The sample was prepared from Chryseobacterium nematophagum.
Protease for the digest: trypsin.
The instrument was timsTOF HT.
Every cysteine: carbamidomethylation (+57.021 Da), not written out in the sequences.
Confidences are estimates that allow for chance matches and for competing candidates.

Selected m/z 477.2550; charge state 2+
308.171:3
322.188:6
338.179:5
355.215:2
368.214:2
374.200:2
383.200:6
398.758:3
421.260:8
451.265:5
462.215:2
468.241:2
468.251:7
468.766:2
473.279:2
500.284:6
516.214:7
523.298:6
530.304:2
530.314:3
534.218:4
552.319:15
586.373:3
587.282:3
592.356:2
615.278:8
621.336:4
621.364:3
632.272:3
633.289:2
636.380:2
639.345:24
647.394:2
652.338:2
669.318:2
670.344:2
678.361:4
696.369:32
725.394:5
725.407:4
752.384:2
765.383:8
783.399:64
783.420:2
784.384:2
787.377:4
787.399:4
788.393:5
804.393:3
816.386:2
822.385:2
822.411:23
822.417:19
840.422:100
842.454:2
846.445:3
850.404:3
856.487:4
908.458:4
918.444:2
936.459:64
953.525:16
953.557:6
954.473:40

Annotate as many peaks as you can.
{"y2": 338.18, "y7-18^2": 383.20, "y3": 451.27, "p-18^2": 468.25, "y4": 552.32, "y5-18": 621.34, "y5": 639.35, "y6-18": 678.36, "y6": 696.37, "y7-18": 765.38, "y7": 783.40, "y8-18": 822.41, "y8": 840.42}

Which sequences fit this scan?
#1 LGSGSTIYR | near certain